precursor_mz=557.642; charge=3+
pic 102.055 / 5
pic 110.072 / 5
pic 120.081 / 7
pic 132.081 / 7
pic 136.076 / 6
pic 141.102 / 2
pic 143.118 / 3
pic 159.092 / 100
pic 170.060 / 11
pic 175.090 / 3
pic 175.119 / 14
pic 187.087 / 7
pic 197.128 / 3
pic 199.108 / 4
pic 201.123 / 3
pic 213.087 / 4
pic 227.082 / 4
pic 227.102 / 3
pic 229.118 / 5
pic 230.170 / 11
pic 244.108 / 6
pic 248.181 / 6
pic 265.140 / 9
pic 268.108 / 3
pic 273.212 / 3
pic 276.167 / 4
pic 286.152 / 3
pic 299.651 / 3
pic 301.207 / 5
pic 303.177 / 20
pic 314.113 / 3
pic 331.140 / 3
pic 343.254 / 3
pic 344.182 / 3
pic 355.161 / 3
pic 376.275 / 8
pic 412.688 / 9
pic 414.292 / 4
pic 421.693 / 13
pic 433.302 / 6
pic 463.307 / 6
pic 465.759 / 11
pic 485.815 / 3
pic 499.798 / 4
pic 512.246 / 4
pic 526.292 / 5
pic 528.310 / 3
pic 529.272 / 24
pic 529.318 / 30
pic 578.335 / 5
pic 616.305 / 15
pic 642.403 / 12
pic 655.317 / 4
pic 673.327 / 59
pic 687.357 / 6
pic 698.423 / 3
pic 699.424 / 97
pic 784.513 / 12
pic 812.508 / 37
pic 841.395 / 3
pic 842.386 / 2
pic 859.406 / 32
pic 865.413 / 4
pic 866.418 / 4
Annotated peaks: {"175.12": "y1", "303.18": "y2", "529.27": "y4", "265.14": "y4²⁺", "616.31": "y5", "673.33": "y6", "859.41": "y7", "301.21": "b1", "414.29": "b2", "529.32": "b3", "642.40": "b4", "699.42": "b5", "812.51": "b6", "286.15": "y2-NH3", "512.25": "y4-NH3", "299.65": "y5-H2O²⁺", "655.32": "y6-H2O", "841.40": "y7-H2O", "842.39": "y7-NH3", "421.69": "y7-NH3²⁺", "273.21": "a1", "784.51": "a6", "199.11": "int(PE-CO)", "201.12": "int(LD-CO)", "227.10": "int(PE)", "229.12": "int(LD)", "244.11": "int(WG)", "331.14": "int(WGS)", "355.16": "int(PEQ)", "102.06": "immonium E", "159.09": "immonium W", "230.17": "tag ion"}
Best candidate: [TMT6plex]-ALDLGIWGSPEQR [0.99]
Mods: a TMT 6/10/11-plex tag on the N-terminus
Backbone bonds with an ion: 11 of 12
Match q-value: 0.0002
Order not shown by the fragments: P10-E11

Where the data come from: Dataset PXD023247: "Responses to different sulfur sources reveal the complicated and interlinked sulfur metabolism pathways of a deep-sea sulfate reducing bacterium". The biological material was derived from Oceanidesulfovibrio marinus. The proteins were cleaved with trypsin. Note that the data were acquired on Q Exactive Plus with HCD fragmentation.